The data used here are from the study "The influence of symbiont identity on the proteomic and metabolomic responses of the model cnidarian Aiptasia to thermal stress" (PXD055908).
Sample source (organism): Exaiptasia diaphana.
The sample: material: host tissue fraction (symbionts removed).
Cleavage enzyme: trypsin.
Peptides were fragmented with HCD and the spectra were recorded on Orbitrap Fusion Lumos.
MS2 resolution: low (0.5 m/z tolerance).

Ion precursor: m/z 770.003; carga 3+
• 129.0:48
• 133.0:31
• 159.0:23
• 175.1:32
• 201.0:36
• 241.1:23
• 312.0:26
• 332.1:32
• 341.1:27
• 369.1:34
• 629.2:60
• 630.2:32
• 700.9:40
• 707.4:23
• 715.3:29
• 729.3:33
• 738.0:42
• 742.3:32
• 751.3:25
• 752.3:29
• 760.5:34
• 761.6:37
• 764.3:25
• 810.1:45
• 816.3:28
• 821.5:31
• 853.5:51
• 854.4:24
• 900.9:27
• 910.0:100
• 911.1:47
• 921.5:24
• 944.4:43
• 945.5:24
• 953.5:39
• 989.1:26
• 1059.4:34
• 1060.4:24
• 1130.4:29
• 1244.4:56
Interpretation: GNC(cam)ASLSAM(ox)GVNADQTC(cam)SVH(cam)R, 70%; else another sequence or form, 30%
Observed mass: 2306.987 Da
Peak assignments: 175.1 y1; 332.1 b3; 369.1 y2; 700.9 y12 2+; 715.3 y5; 738.0 b15-H2O 2+; 751.3 y20 3+; 764.3 prec-H2O 3+; 810.1 y14 2+; 816.3 y6; 853.5 y15 2+; 900.9 y16-H2O 2+; 910.0 y16 2+; 944.4 y7; 945.5 y7 isotope; 953.5 y17 2+; 989.1 y18 2+; 1059.4 y8; 1060.4 y8 isotope; 1130.4 y9; 1244.4 y10